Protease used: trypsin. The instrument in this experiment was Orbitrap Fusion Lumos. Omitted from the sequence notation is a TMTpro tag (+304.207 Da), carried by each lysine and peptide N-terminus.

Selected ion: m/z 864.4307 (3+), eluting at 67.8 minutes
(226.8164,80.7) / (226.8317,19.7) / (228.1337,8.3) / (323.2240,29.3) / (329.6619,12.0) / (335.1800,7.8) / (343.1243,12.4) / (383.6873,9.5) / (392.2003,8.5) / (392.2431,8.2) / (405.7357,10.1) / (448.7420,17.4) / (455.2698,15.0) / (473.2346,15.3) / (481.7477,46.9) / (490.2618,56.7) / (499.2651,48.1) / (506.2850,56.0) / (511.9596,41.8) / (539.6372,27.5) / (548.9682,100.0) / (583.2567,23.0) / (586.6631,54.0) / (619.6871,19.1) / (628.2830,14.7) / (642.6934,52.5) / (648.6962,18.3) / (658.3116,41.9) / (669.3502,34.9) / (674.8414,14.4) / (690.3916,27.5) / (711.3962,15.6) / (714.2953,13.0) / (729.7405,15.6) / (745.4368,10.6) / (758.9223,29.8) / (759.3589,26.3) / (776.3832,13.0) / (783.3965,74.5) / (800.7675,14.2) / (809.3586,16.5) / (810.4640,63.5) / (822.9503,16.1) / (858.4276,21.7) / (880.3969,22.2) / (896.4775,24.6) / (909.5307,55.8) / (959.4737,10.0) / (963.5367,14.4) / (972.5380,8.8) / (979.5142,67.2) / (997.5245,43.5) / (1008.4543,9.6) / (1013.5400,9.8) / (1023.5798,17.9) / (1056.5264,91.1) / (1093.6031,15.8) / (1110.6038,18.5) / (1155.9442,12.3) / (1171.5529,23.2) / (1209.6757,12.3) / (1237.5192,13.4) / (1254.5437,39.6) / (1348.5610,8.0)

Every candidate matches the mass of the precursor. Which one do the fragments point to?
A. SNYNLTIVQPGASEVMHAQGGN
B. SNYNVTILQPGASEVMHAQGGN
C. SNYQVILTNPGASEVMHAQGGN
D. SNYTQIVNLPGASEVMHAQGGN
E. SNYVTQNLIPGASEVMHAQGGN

SNYNLTIVQPGASEVMHAQGGN, candidate A.

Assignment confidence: 0.99
Marked peaks: y6 = 583.2567 | y7 = 714.2953 | y13 = 1254.5437 | b1 = 392.2431 | b2 = 506.2850 | b3 = 669.3502 | b4 = 783.3965 | b5 = 896.4775 | b6 = 997.5245 | b7 = 1110.6038 | b8 = 1209.6757 | y13-NH3 = 1237.5192 | b6-H2O = 979.5142 | prec-H2O³⁺ = 858.4276